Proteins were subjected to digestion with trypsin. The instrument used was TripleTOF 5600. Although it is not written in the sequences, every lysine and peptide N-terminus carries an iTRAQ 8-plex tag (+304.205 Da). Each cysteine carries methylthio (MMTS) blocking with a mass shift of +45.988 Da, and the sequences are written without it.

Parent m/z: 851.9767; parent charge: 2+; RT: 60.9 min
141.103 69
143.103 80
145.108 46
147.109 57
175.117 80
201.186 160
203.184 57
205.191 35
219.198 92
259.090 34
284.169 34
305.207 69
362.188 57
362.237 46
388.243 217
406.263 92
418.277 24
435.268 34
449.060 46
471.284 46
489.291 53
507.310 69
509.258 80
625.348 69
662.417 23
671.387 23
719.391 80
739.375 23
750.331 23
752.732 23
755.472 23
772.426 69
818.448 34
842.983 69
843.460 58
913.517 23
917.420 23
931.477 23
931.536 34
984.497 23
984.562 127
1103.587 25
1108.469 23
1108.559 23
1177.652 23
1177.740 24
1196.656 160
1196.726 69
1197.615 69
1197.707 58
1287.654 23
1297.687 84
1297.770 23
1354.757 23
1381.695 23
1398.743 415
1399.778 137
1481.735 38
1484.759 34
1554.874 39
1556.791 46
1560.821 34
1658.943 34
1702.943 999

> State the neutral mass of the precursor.
1701.939 Da [(m/z − 1.00728) × 2].

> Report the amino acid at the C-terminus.
R, that is, arginine.

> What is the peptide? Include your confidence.
#1 TTPDVIFVFGFR (99%)

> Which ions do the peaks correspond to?
175.117 = y1 | 362.188 = y3-NH3 | 406.263 = b1 | 489.291 = b2-H2O | 507.310 = b2 | 509.258 = y4-NH3 | 625.348 = y5 | 719.391 = b4 | 772.426 = y6 | 818.448 = b5 | 842.983 = precursor-H2O 2+ | 843.460 = precursor-NH3 2+ | 913.517 = b6-H2O | 931.536 = b6 | 984.562 = y8 | 1196.656 = y10 | 1297.687 = y11 | 1702.943 = precursor

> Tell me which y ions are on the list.
y1, y5, y6, y8, y10 and y11.